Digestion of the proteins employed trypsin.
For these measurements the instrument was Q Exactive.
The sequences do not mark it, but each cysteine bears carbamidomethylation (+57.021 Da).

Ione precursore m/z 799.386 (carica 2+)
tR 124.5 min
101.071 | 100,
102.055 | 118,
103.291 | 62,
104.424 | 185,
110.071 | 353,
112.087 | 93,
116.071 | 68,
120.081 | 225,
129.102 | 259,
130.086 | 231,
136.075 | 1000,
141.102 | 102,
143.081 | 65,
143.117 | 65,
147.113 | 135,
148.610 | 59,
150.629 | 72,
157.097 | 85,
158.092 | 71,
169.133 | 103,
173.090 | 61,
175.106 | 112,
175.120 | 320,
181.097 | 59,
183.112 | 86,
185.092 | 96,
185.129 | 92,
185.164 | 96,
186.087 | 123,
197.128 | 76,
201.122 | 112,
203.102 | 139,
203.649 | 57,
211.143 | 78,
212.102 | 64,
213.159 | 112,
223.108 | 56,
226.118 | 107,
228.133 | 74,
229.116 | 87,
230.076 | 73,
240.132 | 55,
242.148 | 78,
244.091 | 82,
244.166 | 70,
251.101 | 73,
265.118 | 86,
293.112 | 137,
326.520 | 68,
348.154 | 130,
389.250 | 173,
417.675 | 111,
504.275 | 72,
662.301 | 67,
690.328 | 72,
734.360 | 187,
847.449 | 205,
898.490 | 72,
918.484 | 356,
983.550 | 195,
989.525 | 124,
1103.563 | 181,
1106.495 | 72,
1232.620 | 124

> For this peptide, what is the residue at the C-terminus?
Residue: arginine (R).

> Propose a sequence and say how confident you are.
TTYENAALTEDTLR (confident, 99%)

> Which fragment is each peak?
136.075: imm(Y), 918.484: y8, 175.120: y1, 847.449: y7, 734.360: y6, 1103.563: y10, 389.250: y3, 203.102: b2, 348.154: b3-18, 1232.620: y11, 989.525: y9, 102.055: imm(E), 175.106: a2, 185.092: b2-18, 112.087: imm(R-17), 504.275: y4, 158.092: y1-17

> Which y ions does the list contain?
y1, y3, y4, y6, y7, y8, y9, y10 and y11.

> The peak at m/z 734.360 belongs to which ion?
Peak m/z 734.360 -> y6: the last 6 residues (TEDTLR), charge 1+.